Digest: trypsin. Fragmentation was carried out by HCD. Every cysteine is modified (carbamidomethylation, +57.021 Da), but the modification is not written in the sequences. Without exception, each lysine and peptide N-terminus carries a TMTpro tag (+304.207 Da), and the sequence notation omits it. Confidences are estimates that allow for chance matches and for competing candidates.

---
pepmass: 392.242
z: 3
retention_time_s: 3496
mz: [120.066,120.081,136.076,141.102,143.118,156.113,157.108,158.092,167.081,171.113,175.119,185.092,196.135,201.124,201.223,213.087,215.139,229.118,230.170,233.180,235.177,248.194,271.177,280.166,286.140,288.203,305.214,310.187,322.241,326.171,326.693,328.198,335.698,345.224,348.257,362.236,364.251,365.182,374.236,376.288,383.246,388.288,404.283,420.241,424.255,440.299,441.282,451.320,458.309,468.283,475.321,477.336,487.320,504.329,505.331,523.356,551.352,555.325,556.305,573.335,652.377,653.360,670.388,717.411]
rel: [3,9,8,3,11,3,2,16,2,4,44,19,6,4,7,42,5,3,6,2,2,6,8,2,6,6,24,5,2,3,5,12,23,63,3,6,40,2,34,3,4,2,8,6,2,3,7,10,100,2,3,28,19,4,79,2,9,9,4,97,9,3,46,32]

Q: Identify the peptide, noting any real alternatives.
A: SLPDLGLR, 99%

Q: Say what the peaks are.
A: 458.309 = y4, 573.335 = y5, 505.331 = b2, 345.224 = y3, 670.388 = y6, 175.119 = y1, 213.087 = int(PD), 364.251 = a1, 717.411 = b4, 477.336 = a2, 305.214 = intact tag, 335.698 = y6^2, 185.092 = int(PD-CO), 487.320 = b2-H2O, 158.092 = y1-NH3, 328.198 = y3-NH3, 143.118 = int(LG-CO), 555.325 = y5-H2O, 652.377 = y6-H2O, 271.177 = y2-NH3, 441.282 = y4-NH3, 286.140 = int(DLG), 288.203 = y2, 326.693 = y6-H2O^2, 171.113 = int(LG), 556.305 = y5-NH3, 201.124 = int(DL-CO), 326.171 = int(LPD), 653.360 = y6-NH3, 440.299 = y4-H2O, 229.118 = int(DL), 157.108 = y1-H2O

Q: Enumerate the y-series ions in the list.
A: y1, y2, y3, y4, y5 and y6.